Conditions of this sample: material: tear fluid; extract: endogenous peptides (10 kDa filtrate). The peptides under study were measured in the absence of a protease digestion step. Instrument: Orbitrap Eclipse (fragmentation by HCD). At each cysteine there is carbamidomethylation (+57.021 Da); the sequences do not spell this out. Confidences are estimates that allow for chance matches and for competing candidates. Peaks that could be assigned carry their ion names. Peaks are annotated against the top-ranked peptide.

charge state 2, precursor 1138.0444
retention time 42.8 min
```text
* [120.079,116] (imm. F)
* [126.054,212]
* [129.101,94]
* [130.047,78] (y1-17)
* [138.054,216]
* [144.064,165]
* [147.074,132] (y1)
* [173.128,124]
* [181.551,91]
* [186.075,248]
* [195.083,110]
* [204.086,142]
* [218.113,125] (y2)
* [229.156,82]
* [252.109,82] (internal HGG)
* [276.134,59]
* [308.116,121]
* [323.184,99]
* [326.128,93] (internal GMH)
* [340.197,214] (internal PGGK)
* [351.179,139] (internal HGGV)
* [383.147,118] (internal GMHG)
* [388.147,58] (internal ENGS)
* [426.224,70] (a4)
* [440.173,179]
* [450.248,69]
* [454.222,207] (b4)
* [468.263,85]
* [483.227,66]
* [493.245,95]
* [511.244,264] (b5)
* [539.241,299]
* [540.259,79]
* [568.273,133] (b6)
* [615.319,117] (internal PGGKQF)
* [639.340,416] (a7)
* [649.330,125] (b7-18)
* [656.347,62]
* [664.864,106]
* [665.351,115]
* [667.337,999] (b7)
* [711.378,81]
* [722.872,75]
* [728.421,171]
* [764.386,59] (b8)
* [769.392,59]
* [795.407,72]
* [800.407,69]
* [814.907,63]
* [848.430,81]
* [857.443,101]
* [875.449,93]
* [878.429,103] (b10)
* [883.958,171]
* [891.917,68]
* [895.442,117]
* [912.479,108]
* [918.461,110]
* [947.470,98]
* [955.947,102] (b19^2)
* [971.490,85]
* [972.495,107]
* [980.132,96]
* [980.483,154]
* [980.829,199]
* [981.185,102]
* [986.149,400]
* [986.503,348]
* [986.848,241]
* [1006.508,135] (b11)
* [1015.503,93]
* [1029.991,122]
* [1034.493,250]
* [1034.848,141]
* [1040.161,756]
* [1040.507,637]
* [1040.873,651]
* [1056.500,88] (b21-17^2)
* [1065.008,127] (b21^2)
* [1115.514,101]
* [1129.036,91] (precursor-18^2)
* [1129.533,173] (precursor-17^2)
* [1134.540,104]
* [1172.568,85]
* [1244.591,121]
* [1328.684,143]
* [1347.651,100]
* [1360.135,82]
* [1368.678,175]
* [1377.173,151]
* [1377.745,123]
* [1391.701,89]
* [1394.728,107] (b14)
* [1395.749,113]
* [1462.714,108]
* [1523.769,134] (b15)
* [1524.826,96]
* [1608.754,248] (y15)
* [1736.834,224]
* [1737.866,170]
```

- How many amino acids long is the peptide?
  Length: 22 residues.

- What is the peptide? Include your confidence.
  KGMHGGVPGGKQFIENGSEFAQ
Match confidence: very strong, 99%